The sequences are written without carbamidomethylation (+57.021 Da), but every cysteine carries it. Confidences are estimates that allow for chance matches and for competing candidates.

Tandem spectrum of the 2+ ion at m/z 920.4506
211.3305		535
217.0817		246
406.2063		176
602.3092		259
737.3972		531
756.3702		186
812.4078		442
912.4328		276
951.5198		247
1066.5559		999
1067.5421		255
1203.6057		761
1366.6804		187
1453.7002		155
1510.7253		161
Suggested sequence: SEIGSYHDTIFALSSGR - very high, 99%
Mods: none | Molecular formula: C80H122N22O28 | Calculated mass: 1838.8799 Da | Intensity explained: 77% | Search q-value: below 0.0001 | Protein: tRNA modification GTPase MnmE (mnmE, Q57AJ6) | Position in protein: 2-18
Fragment assignments:
ion	m/z
y10	1066.5559
y11	1203.6057
y7	737.3972
y15 2+	812.4078
y11 2+	602.3092
y9	951.5198
b2	217.0817
y12	1366.6804
y4	406.2063
y14	1510.7253
y13	1453.7002

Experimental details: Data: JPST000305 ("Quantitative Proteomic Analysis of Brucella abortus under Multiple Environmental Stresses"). The analysed material came from Brucella abortus. Experimental condition: strain: 104-M; material: cells. Digestion enzyme: trypsin. The mass spectrometer used for acquisition was Q Exactive.